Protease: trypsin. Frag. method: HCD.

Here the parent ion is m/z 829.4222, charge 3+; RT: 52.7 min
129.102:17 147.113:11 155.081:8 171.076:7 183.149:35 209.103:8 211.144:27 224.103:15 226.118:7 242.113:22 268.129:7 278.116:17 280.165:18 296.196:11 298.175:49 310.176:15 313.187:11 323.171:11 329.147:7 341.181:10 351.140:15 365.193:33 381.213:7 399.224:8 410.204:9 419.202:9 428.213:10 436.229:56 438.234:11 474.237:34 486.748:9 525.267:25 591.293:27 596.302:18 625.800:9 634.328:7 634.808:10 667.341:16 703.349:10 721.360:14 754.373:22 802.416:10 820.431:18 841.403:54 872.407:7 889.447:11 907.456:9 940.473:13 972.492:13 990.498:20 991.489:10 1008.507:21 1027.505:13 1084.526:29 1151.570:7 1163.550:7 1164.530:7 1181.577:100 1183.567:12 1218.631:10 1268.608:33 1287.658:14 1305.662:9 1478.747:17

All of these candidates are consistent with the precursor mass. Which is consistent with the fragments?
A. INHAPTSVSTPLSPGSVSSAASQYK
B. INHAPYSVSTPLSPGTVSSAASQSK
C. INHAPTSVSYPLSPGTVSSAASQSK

The answer is INHAPTSVSTPLSPGSVSSAASQYK, option A. How many b and y ions match? 23 for A, 3 for B and 7 for C.

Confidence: 99%
Peak labels:
| m/z | ion |
|---|---|
| 1181.58 | y12+ |
| 436.23 | b4+ |
| 841.40 | y8+ |
| 298.18 | int PLS |
| 183.15 | int PL-CO |
| 1268.61 | y13+ |
| 365.19 | b3+ |
| 1084.53 | y11+ |
| 211.14 | int PL |
| 591.29 | y12++ |
| 525.27 | y4+ |
| 754.37 | y7+ |
| 242.11 | int SPG |
| 1008.51 | b10+ |
| 990.50 | b10-H2O+ |
| 280.17 | int PLS-H2O |
| 596.30 | y5+ |
| 820.43 | b8+ |
| 129.10 | y1-H2O+ |
| 1478.75 | y15+ |
| 667.34 | y6+ |
| 310.18 | y2+ |
| 224.10 | int SPG-H2O |
| 1287.66 | b13-H2O+ |
| 721.36 | b7+ |
| 940.47 | y9+ |
| 972.49 | b21-H2O++ |
| 1027.51 | y10+ |
| 438.23 | y3+ |
| 147.11 | y1+ |
| 889.45 | b9-H2O+ |
| 634.81 | y13++ |
| 802.42 | b8-H2O+ |
| 991.49 | b10-NH3+ |
| 341.18 | int PGSV |
| 428.21 | int PGSVS |
| 703.35 | b7-H2O+ |
| 419.20 | b4-NH3+ |
| 625.80 | y13-H2O++ |
| 907.46 | b9+ |
| 209.10 | int HA |
| 399.22 | int STPL |
| 155.08 | int PG |
| 329.15 | int SPGS |
| 634.33 | b6+ |